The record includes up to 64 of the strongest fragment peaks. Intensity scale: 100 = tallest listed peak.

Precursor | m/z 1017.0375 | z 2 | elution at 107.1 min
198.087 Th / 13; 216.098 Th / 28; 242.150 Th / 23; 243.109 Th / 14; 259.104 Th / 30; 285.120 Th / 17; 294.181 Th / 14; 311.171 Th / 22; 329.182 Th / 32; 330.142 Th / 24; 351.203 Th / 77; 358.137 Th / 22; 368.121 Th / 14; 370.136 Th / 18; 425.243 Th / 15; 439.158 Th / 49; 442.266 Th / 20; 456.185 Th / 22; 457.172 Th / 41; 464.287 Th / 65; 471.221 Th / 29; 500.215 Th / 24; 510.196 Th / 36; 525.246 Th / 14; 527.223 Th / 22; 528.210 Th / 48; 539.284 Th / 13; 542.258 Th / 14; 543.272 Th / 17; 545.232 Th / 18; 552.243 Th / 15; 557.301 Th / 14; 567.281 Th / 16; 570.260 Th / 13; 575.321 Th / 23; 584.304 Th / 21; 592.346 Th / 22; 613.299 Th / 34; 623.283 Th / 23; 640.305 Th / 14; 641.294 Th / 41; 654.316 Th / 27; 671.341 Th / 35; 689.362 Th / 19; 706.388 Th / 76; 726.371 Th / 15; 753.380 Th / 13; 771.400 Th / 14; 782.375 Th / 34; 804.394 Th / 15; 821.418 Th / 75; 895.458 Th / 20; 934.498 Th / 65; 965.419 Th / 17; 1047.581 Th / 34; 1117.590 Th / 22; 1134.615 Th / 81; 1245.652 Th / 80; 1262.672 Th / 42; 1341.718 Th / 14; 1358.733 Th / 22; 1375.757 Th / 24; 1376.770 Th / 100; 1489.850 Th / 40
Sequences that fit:
- ASGNSGALLQSLLDNQIGFK: 0.99
PTMs: none; Theoretical neutral mass: 2032.0589 Da; Source protein: Proteasome subunit beta (g.5526, A0A1B6EQR0); Protein positions: 159-178
Explained peaks:
b3-H2O	198.09
b3	216.10
internal LQ	242.15
internal NQ	243.11
internal SGN	259.10
y2	294.18
internal LQS-H2O	311.17
internal LQS	329.18
b4	330.14
y3	351.20
internal DNQ	358.14
internal LLQS	442.27
b6-H2O	456.19
b6-NH3	457.17
y4	464.29
internal LDNQ	471.22
b7-H2O	527.22
b7-NH3	528.21
b7	545.23
y5-NH3	575.32
y5	592.35
b8-H2O	640.31
b8-NH3	641.29
y6-NH3	689.36
y6	706.39
b9	771.40
y7-NH3	804.39
y7	821.42
y8	934.50
y9	1047.58
y10-NH3	1117.59
y10	1134.62
y11-NH3	1245.65
y11	1262.67
y12-NH3	1358.73
y12	1375.76

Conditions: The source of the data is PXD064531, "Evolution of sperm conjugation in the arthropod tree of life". The sample: organism: Cuerna striata; material: spermatostyles (pooled from several males); extract: SDS-PAGE gel slice, in-gel tryptic digest; fraction: gel slice 3. Peptides were produced with trypsin as the protease. MS used: Orbitrap Fusion Lumos.